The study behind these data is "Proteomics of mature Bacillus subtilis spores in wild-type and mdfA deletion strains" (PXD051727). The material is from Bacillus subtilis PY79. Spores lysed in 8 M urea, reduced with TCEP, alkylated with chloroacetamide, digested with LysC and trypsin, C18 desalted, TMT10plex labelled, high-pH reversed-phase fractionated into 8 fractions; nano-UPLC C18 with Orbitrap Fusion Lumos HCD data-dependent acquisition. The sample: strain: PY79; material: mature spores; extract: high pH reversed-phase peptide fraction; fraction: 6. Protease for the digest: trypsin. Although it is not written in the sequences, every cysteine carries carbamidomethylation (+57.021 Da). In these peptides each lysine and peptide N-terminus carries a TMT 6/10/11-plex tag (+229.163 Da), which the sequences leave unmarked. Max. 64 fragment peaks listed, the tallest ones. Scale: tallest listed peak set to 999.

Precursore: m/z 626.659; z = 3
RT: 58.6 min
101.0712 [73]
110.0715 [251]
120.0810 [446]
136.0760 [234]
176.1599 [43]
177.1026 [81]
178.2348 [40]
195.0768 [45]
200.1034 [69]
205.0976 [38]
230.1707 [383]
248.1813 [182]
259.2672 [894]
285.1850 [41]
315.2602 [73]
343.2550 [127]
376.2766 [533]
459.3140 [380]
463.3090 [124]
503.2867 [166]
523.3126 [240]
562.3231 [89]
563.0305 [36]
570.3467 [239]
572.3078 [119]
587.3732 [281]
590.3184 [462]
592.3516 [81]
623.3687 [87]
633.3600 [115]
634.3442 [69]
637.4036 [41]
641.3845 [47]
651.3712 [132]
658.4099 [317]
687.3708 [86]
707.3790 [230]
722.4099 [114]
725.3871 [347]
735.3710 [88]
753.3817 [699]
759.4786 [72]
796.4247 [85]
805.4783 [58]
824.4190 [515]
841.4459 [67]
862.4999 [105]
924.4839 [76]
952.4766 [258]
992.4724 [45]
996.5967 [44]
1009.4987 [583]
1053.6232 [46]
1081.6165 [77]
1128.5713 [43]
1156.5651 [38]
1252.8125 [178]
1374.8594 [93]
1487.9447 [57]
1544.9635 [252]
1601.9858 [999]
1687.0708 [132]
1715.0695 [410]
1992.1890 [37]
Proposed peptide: ICSYAQGFAQM(ox)K [99%]
Modifications: oxidation on M11 | Calculated mass: 1876.9581 Da | Backbone bonds with an ion: 11 of 11 | Source protein: 6-phosphogluconate dehydrogenase, NADP(+)-dependent, decarboxylating (gndA, P80859) | Organism: Bacillus subtilis | Precursor neutral mass: 1876.955 Da | Residues the ladder does not order: none
Annotated peaks:
y_1 376.28
y_2 523.31
y_3 651.37
y_4 722.41
b_1 343.26
b_2 503.29
b_3 590.32
b_4 753.38
b_5 824.42
b_6 952.48
b_7 1009.50
b_8 1156.57
y_2-CH4SO 459.31
y_3-CH4SO 587.37
y_3-H2O 633.36
y_3-NH3 634.34
y_4-CH4SO 658.41
y_5-CH4SO 805.48
y_6-CH4SO 862.50
b_3-H2O 572.31
b_4-H2O 735.37
b_7-NH3 992.47
a_1 315.26
a_3 562.32
a_4 725.39
a_5 796.42
a_6 924.48
a_8 1128.57
internal GF-CO 177.10
internal AQ 200.10
internal GF 205.10
imm Q 101.07
imm F 120.08
imm Y 136.08
cleaved tag 230.17